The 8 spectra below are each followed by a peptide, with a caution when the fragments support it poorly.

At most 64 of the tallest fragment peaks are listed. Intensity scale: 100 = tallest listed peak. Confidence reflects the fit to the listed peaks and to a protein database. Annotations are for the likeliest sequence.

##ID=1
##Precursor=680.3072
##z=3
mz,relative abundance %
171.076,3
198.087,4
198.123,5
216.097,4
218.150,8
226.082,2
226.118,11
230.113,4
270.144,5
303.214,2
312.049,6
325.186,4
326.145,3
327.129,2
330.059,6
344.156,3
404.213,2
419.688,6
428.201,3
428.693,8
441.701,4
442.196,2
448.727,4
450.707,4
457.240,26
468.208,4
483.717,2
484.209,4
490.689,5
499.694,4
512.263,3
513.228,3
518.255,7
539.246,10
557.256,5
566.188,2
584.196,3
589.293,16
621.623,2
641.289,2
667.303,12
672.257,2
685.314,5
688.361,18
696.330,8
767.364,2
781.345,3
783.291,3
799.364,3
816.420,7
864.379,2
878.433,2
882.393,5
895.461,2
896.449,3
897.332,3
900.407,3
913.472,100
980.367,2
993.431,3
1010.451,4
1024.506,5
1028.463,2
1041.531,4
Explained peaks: 913.472 is y9+, 457.240 is y9++, 688.361 is y7+, 589.293 is y6+, 226.118 is int. QP, 218.150 is y2+, 518.255 is y5+, 816.420 is y8+, 1024.506 is y10-NH3+, 198.123 is int. QP-CO, 270.144 is b3-H3PO4+, 685.314 is b7-H3PO4+, 557.256 is b6-H3PO4+, 198.087 is int. NT-H2O, 230.113 is int. TQ, 325.186 is int. PQV, 1041.531 is y10+, 216.097 is int. NT, 448.727 is y9-NH3++, 799.364 is b8-H3PO4+, 783.291 is b7+, 584.196 is b5+, 344.156 is int. QNT, 326.145 is int. QNT-H2O, 896.449 is y9-NH3+, 897.332 is b8+, 171.076 is b2-H3PO4+, 512.263 is y10-H2O++, 900.407 is b9-H3PO4+, 404.213 is y4+, 980.367 is b9-H2O+, 1028.463 is b10-H3PO4+, 566.188 is b5-H2O+, 895.461 is y9-H2O+
Suggested sequence: TS(ph)VSEAQNTQPQVANADAK
Probability: 0.60
Runners-up: T(ph)SVSEAQNTQPQVANADAK (confidence 0.30); TSVS(ph)EAQNTQPQVANADAK (confidence 0.10)
Localization is not certain.

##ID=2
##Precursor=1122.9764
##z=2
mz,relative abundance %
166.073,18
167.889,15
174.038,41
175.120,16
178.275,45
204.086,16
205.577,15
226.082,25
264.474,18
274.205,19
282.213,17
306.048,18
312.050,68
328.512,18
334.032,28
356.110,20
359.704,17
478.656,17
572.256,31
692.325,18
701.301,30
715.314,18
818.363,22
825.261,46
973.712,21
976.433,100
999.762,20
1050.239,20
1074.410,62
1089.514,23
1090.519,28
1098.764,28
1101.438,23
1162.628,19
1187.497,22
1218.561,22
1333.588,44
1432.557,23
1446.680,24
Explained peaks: none
Suggested sequence: unidentified

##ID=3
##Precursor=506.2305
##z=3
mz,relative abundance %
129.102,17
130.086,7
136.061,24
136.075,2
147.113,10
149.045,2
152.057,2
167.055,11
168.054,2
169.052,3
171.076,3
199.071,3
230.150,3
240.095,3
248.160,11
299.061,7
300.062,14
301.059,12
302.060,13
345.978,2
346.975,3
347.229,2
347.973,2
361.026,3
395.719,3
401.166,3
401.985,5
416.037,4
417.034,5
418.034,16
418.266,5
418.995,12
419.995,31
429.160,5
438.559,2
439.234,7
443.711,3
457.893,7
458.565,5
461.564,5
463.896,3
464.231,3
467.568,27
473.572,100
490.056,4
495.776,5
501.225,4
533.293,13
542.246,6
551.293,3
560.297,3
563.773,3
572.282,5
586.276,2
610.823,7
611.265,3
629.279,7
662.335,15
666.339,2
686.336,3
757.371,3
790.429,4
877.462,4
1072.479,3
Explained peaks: 473.572 is precursor-H3PO4+++, 129.102 is y1-H2O+, 662.335 is y6+, 533.293 is y5+, 248.160 is y2+, 147.113 is y1+, 629.279 is b6-H3PO4+, 439.234 is y8++, 130.086 is y1-NH3+, 610.823 is y11++, 542.246 is b5-H3PO4+, 418.266 is y4+, 495.776 is y9++, 429.160 is b4-H3PO4+, 501.225 is b9-H3PO4++, 877.462 is y8+, 790.429 is y7+, 551.293 is y10-H2O++, 1072.479 is b10-H3PO4+, 199.071 is b2-H3PO4+, 395.719 is y7++, 443.711 is b8-H3PO4++, 757.371 is b7-H3PO4+, 560.297 is y10++, 230.150 is y2-H2O+, 347.229 is y3+, 666.339 is y12-H2O++, 586.276 is b11-H3PO4++
Suggested sequence: S(ph)ETELSKEDAVTK
Probability: 0.95
Modified residues: phosphorylation on S1; Chemical formula: C59H102N15O29P; Bond coverage: 11 of 12

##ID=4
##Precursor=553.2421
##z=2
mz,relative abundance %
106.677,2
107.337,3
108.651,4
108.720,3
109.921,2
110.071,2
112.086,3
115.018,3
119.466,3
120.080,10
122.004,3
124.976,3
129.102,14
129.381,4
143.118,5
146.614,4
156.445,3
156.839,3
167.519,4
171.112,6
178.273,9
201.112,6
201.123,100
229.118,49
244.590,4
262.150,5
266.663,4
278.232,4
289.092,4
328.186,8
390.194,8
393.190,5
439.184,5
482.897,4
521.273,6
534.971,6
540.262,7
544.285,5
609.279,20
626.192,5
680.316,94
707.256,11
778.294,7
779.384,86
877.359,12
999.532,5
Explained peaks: 201.123 is a2+, 680.316 is y6-H3PO4+, 779.384 is y7-H3PO4+, 229.118 is b2+, 609.279 is y5-H3PO4+, 877.359 is y7+, 707.256 is y5+, 120.080 is immonium F, 328.186 is b3+, 390.194 is y7-H3PO4++, 540.262 is y4+, 778.294 is y6+, 171.112 is int. VA, 393.190 is y3+, 262.150 is y2+, 143.118 is int. VA-CO, 439.184 is y7++, 112.086 is immonium R-NH3
Suggested sequence: DIVAS(ph)FMSR
Probability: 0.99
Modified residues: phosphorylation on S5; Chemical formula: C44H73N12O17PS; Bond coverage: 6 of 8

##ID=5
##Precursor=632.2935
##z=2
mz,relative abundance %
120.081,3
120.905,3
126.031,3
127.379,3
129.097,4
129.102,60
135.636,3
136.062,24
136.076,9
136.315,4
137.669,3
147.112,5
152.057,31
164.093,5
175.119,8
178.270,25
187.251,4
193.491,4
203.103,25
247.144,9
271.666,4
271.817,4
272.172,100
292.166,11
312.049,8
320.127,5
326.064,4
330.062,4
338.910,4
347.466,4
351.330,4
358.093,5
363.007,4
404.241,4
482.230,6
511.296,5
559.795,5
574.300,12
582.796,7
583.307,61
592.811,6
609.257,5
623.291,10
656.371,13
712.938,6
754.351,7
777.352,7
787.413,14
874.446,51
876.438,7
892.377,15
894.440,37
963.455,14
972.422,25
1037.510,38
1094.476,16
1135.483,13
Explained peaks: 272.172 is y2+, 583.307 is precursor-H3PO4++, 874.446 is y8-H3PO4+, 1037.510 is y9-H3PO4+, 894.440 is b8-H3PO4+, 972.422 is y8+, 787.413 is y7-H3PO4+, 656.371 is y6-H3PO4+, 1135.483 is y9+, 292.166 is b2+, 623.291 is precursor-H2O++, 136.076 is immonium Y, 175.119 is y1+, 754.351 is y6+, 320.127 is int. MST
Suggested sequence: KYSMSTLT(ph)PR
Probability: 0.80
Runners-up: KYSMS(ph)TLTPR (confidence 0.15); KYSMST(ph)LTPR (confidence 0.05)
Localization is not certain.

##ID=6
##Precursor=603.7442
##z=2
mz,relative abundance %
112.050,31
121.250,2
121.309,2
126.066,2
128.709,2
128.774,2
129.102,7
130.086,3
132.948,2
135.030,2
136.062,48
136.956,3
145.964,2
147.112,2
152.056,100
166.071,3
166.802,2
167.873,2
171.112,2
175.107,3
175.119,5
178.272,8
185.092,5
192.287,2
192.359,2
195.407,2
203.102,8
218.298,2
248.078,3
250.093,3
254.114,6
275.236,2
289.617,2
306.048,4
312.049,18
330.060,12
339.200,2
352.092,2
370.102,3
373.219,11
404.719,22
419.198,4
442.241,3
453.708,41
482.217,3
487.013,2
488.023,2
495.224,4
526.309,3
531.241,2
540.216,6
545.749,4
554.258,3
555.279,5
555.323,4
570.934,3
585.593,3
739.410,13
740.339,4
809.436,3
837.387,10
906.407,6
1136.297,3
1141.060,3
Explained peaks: 453.708 is y8-H3PO4++, 739.410 is y7-H3PO4+, 373.219 is y3+, 837.387 is y7+, 203.102 is b2+, 540.216 is y4+, 906.407 is y8-H3PO4+, 185.092 is b2-H2O+, 175.119 is y1+, 740.339 is y6+, 419.198 is y7++, 555.323 is y5-H3PO4+, 442.241 is y4-H3PO4+, 175.107 is a2+, 370.102 is b3+, 352.092 is b3-H2O+
Suggested sequence: TTS(ph)PSLS(ph)PTR
Probability: 0.98
Modified residues: phosphorylation on S3 and phosphorylation on S7; Chemical formula: C43H77N13O23P2; Bond coverage: 6 of 9

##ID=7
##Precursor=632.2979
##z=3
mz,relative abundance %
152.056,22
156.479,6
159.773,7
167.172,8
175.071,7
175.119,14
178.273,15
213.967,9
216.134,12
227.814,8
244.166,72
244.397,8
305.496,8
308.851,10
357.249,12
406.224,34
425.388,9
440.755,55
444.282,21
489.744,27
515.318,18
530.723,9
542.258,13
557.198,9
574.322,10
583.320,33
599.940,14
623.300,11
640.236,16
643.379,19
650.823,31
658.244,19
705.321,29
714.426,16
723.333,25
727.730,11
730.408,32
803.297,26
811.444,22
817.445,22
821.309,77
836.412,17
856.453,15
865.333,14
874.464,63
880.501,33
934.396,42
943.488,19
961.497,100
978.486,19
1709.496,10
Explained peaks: 961.497 is y10+, 821.309 is b7+, 244.166 is y2+, 874.464 is y9+, 934.396 is b8+, 730.408 is y7+, 803.297 is b7-H2O+, 723.333 is b7-H3PO4+, 817.445 is y8+, 444.282 is y4+, 643.379 is y6+, 943.488 is y10-H2O+, 658.244 is b6+, 515.318 is y5+, 836.412 is b8-H3PO4+, 640.236 is b6-H2O+, 856.453 is y9-H2O+, 357.249 is y3+, 216.134 is b2+, 530.723 is b10-H2O++, 557.198 is b5+, 175.071 is int. SS
Suggested sequence: KSS(ph)SSTYLSGSSQASLPK
Probability: 0.45
Runners-up: KSSS(ph)STYLSGSSQASLPK (confidence 0.35); KS(ph)SSSTYLSGSSQASLPK (confidence 0.10); KSSSS(ph)TYLSGSSQASLPK (confidence 0.05)
Localization is not certain.

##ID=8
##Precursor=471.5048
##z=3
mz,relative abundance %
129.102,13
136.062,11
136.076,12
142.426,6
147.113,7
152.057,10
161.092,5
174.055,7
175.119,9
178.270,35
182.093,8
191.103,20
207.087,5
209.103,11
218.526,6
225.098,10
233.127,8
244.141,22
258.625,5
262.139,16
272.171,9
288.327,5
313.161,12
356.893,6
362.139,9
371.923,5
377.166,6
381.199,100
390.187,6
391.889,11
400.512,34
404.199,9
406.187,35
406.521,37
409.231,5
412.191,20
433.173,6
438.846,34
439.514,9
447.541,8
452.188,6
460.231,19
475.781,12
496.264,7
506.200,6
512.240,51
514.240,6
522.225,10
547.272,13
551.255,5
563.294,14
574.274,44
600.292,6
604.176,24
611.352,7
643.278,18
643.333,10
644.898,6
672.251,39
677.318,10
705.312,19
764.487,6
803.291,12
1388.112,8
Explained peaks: 381.199 is y3-H3PO4+, 512.240 is y4-H3PO4+, 574.274 is b5-H3PO4+, 672.251 is b5+, 438.846 is precursor-H3PO4+++, 244.141 is y2-H3PO4+, 191.103 is y3-H3PO4++, 705.312 is b6-H3PO4+, 460.231 is b4-H3PO4+, 643.278 is y5-H3PO4+, 803.291 is b6+, 313.161 is b3-H3PO4+, 175.119 is y1+, 362.139 is y5-H2O++
Suggested sequence: RS(ph)SFNMMHS(ph)R
Probability: 0.70
Runners-up: RSS(ph)FNMMHS(ph)R (confidence 0.30)
Localization is not certain.

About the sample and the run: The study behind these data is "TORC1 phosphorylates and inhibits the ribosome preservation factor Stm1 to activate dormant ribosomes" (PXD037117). Species listed for the study: Saccharomyces cerevisiae and Homo sapiens. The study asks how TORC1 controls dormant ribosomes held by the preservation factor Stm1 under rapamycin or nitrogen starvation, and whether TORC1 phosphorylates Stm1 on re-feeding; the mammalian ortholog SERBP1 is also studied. Acquisition instrument: Orbitrap Fusion Lumos.